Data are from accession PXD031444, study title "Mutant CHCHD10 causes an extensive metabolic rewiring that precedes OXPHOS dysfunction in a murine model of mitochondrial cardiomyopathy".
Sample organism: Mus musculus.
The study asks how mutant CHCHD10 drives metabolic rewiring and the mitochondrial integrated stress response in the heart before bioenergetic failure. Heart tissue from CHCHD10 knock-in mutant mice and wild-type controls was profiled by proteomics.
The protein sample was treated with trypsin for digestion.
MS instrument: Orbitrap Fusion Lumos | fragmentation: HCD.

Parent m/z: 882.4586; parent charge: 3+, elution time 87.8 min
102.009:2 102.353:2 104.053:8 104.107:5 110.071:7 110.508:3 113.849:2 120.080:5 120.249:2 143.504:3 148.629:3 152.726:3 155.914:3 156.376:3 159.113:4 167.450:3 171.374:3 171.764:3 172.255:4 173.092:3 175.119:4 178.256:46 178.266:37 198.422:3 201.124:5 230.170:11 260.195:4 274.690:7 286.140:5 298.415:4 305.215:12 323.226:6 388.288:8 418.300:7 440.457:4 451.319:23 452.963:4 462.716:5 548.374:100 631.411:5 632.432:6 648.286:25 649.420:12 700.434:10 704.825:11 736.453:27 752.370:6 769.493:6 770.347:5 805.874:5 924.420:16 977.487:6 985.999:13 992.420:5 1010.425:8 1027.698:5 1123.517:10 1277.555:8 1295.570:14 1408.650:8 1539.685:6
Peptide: EGANPGFHEAIGDIMALSVSTPK[TMTpro] (prob. 90%)
Cleavages seen: 10 of 22
Protein: Angiotensin-converting enzyme (Ace, P09470)
Observed mass: 2644.354 Da
Residues the ladder does not order: E1-A10, G12-D13, L17-V19
Assignments:
102.009 2 unknown
102.353 2 unknown
104.053 8 M immonium
104.107 5 unknown
110.071 7 H immonium
110.508 3 unknown
113.849 2 unknown
120.080 5 F immonium
120.249 2 unknown
143.504 3 unknown
148.629 3 unknown
152.726 3 unknown
155.914 3 unknown
156.376 3 unknown
159.113 4 unknown
167.450 3 unknown
171.374 3 unknown
171.764 3 unknown
172.255 4 unknown
173.092 3 unknown
175.119 4 unknown
178.256 46 unknown
178.266 37 unknown
198.422 3 unknown
201.124 5 int LS
230.170 11 unknown
260.195 4 unknown
274.690 7 y2(2+)
286.140 5 int IGD
298.415 4 unknown
305.215 12 whole tag
323.226 6 unknown
388.288 8 unknown
418.300 7 unknown
440.457 4 unknown
451.319 23 y1
452.963 4 unknown
462.716 5 unknown
548.374 100 y2
631.411 5 y3-18
632.432 6 unknown
648.286 25 b13(2+)
649.420 12 y3
700.434 10 unknown
704.825 11 b14(2+)
736.453 27 y4
752.370 6 unknown
769.493 6 unknown
770.347 5 b15(2+)
805.874 5 b16(2+)
924.420 16 unknown
977.487 6 unknown
985.999 13 unknown
992.420 5 b10-18
1010.425 8 b10
1027.698 5 unknown
1123.517 10 b11
1277.555 8 b13-18
1295.570 14 b13
1408.650 8 b14
1539.685 6 b15